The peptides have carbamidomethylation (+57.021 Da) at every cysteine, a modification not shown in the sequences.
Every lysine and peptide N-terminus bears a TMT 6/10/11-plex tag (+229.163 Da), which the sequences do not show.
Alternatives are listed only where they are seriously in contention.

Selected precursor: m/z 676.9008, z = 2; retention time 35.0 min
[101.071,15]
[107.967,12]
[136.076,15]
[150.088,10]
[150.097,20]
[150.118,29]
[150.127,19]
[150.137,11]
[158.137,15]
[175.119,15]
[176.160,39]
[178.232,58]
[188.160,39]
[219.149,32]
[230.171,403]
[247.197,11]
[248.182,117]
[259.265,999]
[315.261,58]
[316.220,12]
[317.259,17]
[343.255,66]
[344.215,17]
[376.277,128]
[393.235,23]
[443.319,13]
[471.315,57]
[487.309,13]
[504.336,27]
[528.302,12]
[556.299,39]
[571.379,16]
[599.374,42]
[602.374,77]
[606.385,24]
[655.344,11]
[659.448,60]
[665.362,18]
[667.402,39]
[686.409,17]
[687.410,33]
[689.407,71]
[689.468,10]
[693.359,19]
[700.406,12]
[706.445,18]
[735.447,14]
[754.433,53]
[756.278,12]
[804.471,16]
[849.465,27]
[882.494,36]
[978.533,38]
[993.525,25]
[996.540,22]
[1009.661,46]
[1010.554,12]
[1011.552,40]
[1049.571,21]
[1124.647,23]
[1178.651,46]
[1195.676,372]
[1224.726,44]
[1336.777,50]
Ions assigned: immonium Q (101.071), immonium Y (136.076), tag ion (230.171), a1 (315.261), b1 (343.255), y1 (376.277), a2 (443.319), b2 (471.315), y2-NH3 (487.309), y2 (504.336), a3 (571.379), b3 (599.374), y3 (667.402), b4 (686.409), y4 (754.433), b5 (849.465), y5 (882.494), y6-NH3 (993.525), y6 (1010.554)
Interpretation: LQQSYQK (confidence 0.99)
PTMs: only the fixed ones; Calculated mass: 1351.7865 Da; Measured neutral mass: 1351.787 Da

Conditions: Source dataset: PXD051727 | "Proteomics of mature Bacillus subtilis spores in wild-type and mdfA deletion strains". Biological source: Bacillus subtilis PY79. The proteins were cleaved with trypsin. Mass spectrometer: Orbitrap Fusion.